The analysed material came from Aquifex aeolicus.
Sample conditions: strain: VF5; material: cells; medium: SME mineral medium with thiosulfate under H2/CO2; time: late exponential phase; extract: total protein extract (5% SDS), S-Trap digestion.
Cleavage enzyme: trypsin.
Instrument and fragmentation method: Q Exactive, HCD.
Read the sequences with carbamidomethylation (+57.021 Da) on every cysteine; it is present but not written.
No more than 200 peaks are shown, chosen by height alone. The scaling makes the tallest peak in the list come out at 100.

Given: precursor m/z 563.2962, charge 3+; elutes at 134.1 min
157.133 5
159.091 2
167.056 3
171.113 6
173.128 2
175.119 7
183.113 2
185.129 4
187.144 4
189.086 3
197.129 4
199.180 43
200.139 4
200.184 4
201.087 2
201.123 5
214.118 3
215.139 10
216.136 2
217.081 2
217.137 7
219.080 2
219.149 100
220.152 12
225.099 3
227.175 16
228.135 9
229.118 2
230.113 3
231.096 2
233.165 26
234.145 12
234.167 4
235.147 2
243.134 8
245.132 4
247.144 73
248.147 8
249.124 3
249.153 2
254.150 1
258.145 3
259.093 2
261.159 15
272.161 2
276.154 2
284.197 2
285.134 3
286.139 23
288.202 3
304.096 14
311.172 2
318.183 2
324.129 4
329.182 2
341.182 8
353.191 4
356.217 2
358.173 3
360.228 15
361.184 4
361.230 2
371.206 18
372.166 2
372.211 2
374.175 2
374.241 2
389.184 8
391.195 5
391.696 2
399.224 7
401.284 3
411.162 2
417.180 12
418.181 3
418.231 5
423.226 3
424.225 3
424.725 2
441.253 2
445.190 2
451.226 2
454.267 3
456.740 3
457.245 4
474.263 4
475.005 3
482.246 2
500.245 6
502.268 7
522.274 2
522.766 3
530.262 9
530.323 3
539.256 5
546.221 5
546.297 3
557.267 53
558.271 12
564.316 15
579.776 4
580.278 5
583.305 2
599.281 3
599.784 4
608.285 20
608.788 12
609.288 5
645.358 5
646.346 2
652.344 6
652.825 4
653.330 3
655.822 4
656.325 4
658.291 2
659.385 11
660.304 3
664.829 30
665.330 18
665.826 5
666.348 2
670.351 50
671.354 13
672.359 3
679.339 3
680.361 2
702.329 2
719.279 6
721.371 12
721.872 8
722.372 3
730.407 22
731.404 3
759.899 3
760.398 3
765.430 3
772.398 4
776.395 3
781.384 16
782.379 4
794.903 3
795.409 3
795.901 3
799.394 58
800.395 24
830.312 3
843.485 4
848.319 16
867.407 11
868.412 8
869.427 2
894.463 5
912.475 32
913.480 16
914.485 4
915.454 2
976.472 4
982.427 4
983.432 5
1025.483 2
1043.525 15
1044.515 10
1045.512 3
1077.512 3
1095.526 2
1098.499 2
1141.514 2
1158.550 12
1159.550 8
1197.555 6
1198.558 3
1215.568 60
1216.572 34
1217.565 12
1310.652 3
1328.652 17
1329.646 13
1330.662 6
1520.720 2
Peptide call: VFILGDMLELGEHSK
Probability correct: 0.99
Other candidates: none close
PTMs: none; Chemical formula: C76H122N18O23S; Calculated mass: 1686.8651 Da; Error: +1.0 ppm; Species: Aquifex aeolicus; Neutral mass: 1686.867 Da
Fragment matches: 219.15 = a2; 247.14 = b2; 1215.57 = y11; 799.39 = y7; 557.27 = y5; 670.35 = y6; 199.18 = IL-28 internal; 1216.57 = y11 isotope; 912.48 = y8; 664.83 = y12^2; 233.17 = FI-28 internal; 800.40 = y7 isotope; 286.14 = LGD internal; 608.29 = y11^2; 371.21 = y3; 665.33 = y12^2 isotope; 1328.65 = y12; 913.48 = y8 isotope; 227.18 = IL internal; 781.38 = y7-18; 261.16 = FI internal; 360.23 = b3; 1043.53 = y9; 304.10 = GDM internal; 671.35 = y6 isotope; 1329.65 = y12 isotope; 220.15 = a2 isotope; 608.79 = y11^2 isotope; 234.15 = y2; 721.37 = y13^2; 1158.55 = y10; 417.18 = LGDM internal; 558.27 = y5 isotope; 1217.57 = y11 2nd isotope; 215.14 = LE-28 internal; 248.15 = b2 isotope; 721.87 = y13^2 isotope; 1159.55 = y10 isotope; 243.13 = LE internal; 399.22 = ILGD internal; 217.14 = ML-28 internal; 171.11 = LG internal; 500.25 = y4; 652.34 = y6-18; 1197.56 = y11-18; 894.46 = y8-18; 391.20 = y7-18^2; 645.36 = b6; 609.29 = y11^2 2nd isotope; 665.83 = y12^2 2nd isotope; 580.28 = y10^2 isotope; 539.26 = y5-18; 353.19 = y3-18; 579.78 = y10^2; 200.18 = IL-28 internal isotope; 656.33 = y12-18^2 isotope; 245.13 = ML internal; 234.17 = FI-28 internal isotope; 655.82 = y12-18^2; 599.78 = y11-18^2 isotope; 914.49 = y8 2nd isotope; 324.13 = GEH internal; 1198.56 = y11-18 isotope; 225.10 = HS internal; 795.41 = y14^2 isotope; 776.40 = b7; 599.28 = y11-18^2; 418.18 = LGDM internal isotope; 456.74 = y8^2; 722.37 = y13^2 2nd isotope; 672.36 = y6 2nd isotope; 1310.65 = y12-18; 794.90 = y14^2; 411.16 = GEHS internal; 1141.51 = y10-17; 372.21 = y3 isotope; 374.24 = FIL internal; 361.23 = b3 isotope; 374.18 = MLE internal; 284.20 = ILG internal; 235.15 = y2 isotope; 391.70 = y7-18^2 isotope; 356.22 = LEL internal; 216.14 = y2-18